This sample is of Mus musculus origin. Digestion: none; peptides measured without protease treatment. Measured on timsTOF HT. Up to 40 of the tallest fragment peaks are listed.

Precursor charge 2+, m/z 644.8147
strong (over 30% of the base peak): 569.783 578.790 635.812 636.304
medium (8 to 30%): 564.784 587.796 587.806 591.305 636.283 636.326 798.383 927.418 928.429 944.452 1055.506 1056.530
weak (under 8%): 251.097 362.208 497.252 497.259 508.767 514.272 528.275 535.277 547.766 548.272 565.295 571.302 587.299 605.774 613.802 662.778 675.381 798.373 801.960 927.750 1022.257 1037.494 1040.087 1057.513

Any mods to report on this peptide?
No modification to report.

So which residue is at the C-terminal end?
N (asparagine).

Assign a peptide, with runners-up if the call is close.
  DYYRSLEKTN: confident

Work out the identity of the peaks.
636.304 = precursor-NH3++; 578.790 = b(9)++; 635.812 = precursor-H2O++; 569.783 = b(9)-H2O++; 1055.506 = b(8); 927.418 = b(7); 798.383 = b(6); 1037.494 = b(8)-H2O; 362.208 = y(3); 587.299 = y(9)++; 497.252 = y(8)-NH3++